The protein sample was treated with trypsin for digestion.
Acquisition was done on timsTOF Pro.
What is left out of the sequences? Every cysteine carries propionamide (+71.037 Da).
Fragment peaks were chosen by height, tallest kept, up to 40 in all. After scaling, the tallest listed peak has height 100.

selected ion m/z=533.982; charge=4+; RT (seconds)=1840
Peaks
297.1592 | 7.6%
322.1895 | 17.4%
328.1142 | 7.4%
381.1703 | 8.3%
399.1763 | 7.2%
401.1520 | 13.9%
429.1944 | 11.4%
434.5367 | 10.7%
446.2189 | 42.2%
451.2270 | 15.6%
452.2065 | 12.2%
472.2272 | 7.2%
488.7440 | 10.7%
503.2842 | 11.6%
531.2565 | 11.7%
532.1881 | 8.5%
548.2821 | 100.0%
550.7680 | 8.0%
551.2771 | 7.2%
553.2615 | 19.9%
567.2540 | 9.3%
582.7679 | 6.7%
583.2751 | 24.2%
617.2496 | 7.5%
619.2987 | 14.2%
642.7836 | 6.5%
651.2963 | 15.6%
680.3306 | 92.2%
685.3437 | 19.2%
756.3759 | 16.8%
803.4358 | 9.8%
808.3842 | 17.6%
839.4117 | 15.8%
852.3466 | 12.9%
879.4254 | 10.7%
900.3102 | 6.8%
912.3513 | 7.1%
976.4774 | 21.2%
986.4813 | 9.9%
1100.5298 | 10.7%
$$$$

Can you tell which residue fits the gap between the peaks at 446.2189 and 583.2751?
That is a gap of 137.0562, so it matches histidine (H) (residue mass 137.0589).

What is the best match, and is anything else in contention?
AWGHPCEMCPAQPHPCR (confidence 99%)

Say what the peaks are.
{"381.17": "internal WGH", "401.15": "internal PCE", "429.19": "y3-NH3", "446.22": "y3", "452.21": "b4", "488.74": "y8^2", "532.19": "internal PCEM", "567.25": "y9-NH3^2", "583.28": "y4", "680.33": "y5", "808.38": "y6", "852.35": "b7", "879.43": "y7", "976.48": "y8"}
Probable co-eluting peptide: TSIHNFM(ox)AHPEFR, charge 3, m/z 534.92; its peaks: y2 322.19, y3 451.23, y4 548.28, y5 685.34, y6 756.38